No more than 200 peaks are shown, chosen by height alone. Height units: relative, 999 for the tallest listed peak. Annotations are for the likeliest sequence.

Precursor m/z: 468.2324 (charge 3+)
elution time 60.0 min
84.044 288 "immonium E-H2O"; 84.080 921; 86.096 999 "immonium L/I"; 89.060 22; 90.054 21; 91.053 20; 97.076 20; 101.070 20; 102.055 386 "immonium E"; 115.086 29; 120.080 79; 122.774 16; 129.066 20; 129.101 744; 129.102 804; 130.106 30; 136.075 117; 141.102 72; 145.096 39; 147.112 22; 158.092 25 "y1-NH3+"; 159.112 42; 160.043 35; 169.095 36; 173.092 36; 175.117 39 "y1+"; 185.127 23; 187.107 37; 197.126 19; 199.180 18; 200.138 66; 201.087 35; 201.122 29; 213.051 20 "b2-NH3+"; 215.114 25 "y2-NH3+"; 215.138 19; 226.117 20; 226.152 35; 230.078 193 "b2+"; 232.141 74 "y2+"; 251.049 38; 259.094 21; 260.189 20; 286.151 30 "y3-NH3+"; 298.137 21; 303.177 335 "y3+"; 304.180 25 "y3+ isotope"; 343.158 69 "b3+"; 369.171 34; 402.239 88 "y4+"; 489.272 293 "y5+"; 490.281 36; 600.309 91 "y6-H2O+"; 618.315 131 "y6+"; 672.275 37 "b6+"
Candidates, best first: {"DNLAEELESVAGR": "99%"}
Modifications: none | Explained intensity: 47% | Protein match: Nestin (Nes, Q6P5H2) | Protein positions: 82-94 | Measured neutral mass: 1401.675 Da | Order not fixed by the main ion series: D1-N2, A4-E6

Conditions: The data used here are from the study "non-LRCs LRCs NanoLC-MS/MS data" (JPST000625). The biological source of the sample is Mus musculus. The sample: material: neural progenitor cells (CD133+CD24–), lateral ganglionic eminence; genotype: Tet-on H2B-GFP transgenic; treatment: doxycycline pulse at E9.5; time: embryonic day 17.5. Digestion protease: trypsin. Acquisition instrument: Q Exactive.